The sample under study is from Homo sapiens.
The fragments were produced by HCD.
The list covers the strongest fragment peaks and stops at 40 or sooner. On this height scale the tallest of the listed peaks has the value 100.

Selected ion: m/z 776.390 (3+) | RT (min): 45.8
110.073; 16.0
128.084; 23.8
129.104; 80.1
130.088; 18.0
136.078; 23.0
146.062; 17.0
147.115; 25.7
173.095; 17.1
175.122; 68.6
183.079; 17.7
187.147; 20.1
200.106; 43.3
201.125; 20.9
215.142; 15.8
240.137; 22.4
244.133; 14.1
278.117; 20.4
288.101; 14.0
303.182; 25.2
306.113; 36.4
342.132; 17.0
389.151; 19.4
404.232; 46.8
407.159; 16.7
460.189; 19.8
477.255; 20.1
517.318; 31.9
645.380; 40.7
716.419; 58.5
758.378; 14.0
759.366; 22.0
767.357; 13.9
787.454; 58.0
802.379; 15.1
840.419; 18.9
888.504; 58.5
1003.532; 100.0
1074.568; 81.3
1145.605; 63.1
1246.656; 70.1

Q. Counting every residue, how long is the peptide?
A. Residues: 21.

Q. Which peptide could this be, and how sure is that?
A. ALNEHLRSC[Carbamidomethyl]TAADTAAQITQR (confidence 0.99)

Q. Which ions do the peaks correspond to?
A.
mz,ion
1003.53,y9
1074.57,y10
1246.66,y12
175.12,y1
1145.61,y11
716.42,y6
888.50,y8
787.45,y7
404.23,y3
200.11,AQ internal
645.38,y5
517.32,y4
303.18,y2
187.15,IT-28 internal
173.10,TA internal
110.07,Imm-H
215.14,IT internal
244.13,TAA internal